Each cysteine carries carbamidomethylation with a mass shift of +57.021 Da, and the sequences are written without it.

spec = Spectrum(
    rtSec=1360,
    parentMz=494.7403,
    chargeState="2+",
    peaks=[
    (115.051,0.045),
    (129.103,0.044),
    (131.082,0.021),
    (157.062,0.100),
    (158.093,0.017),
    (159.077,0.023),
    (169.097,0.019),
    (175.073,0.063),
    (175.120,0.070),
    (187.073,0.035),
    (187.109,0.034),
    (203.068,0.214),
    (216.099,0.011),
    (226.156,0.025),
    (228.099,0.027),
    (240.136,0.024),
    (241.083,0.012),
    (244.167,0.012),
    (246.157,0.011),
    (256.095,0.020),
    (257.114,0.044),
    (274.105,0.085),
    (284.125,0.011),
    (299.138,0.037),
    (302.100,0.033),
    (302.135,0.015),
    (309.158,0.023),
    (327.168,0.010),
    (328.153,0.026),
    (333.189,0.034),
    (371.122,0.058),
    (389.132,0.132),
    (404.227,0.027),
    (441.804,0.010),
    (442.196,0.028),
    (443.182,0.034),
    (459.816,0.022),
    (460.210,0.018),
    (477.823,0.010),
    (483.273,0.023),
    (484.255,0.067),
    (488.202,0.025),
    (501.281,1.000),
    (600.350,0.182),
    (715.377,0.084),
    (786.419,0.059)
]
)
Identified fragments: 175.120: y1 | 246.157: y2 | 333.189: y3 | 404.227: y4 | 501.281: y5 | 600.350: y6 | 715.377: y7 | 786.419: y8 | 203.068: b2 | 274.105: b3 | 389.132: b4 | 488.202: b5 | 158.093: y1-NH3 | 483.273: y5-H2O | 484.255: y5-NH3 | 256.095: b3-H2O | 371.122: b4-H2O | 175.073: a2 | 460.210: a5 | 131.082: internal AS-CO | 159.077: internal AS | 169.097: internal PA | 187.073: internal DA | 302.100: internal DAD | 327.168: internal PASA
Match: SDADVPASAR
How sure: very high, 99%
Mods: none | Mass error: +4.0 ppm | Backbone bonds with an ion: 8 of 9

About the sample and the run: The sample material stems from Homo sapiens. Note that fragmentation was by HCD.